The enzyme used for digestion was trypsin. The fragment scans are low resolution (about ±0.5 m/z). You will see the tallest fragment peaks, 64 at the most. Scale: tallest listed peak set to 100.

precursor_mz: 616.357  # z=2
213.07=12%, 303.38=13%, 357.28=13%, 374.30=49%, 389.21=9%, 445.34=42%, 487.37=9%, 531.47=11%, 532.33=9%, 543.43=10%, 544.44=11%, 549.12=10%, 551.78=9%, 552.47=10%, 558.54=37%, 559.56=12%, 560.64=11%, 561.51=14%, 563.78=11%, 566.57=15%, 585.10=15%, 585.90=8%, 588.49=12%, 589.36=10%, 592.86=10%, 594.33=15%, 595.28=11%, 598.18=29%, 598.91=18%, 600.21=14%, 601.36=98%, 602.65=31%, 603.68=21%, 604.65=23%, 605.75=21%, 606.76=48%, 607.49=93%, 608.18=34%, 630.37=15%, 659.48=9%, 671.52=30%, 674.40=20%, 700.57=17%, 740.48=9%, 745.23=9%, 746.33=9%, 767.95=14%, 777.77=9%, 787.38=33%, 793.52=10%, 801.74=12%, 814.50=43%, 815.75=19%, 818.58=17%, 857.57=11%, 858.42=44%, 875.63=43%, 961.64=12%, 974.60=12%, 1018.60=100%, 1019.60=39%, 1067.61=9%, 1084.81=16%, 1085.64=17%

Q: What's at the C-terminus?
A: Lysine (K).

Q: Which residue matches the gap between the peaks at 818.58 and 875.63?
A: A gap of 57.05 fits glycine (G), residue mass 57.02.

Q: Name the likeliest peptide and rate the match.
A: AGEVGFLIANIK
Confidence in the match: 0.99
Could also be: none

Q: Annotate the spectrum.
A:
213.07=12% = ?, 303.38=13% = ?, 357.28=13% = b4, 374.30=49% = y3, 389.21=9% = ?, 445.34=42% = y4, 487.37=9% = ?, 531.47=11% = ?, 532.33=9% = ?, 543.43=10% = ?, 544.44=11% = ?, 549.12=10% = ?, 551.78=9% = ?, 552.47=10% = y10++, 558.54=37% = y5, 559.56=12% = y5 isotope, 560.64=11% = ?, 561.51=14% = ?, 563.78=11% = ?, 566.57=15% = ?, 585.10=15% = ?, 585.90=8% = ?, 588.49=12% = ?, 589.36=10% = ?, 592.86=10% = ?, 594.33=15% = ?, 595.28=11% = ?, 598.18=29% = ?, 598.91=18% = ?, 600.21=14% = ?, 601.36=98% = ?, 602.65=31% = ?, 603.68=21% = ?, 604.65=23% = ?, 605.75=21% = ?, 606.76=48% = ?, 607.49=93% = parent-H2O++, 608.18=34% = ?, 630.37=15% = ?, 659.48=9% = ?, 671.52=30% = y6, 674.40=20% = b7, 700.57=17% = ?, 740.48=9% = ?, 745.23=9% = ?, 746.33=9% = ?, 767.95=14% = ?, 777.77=9% = ?, 787.38=33% = b8, 793.52=10% = ?, 801.74=12% = ?, 814.50=43% = ?, 815.75=19% = ?, 818.58=17% = y7, 857.57=11% = ?, 858.42=44% = b9, 875.63=43% = y8, 961.64=12% = ?, 974.60=12% = y9, 1018.60=100% = ?, 1019.60=39% = ?, 1067.61=9% = b11-H2O, 1084.81=16% = ?, 1085.64=17% = b11

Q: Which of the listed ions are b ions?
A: b4, b7, b8, b9 and b11.

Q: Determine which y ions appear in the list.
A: y3, y4, y5, y6, y7, y8, y9 and y10.

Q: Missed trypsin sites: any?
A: None were missed.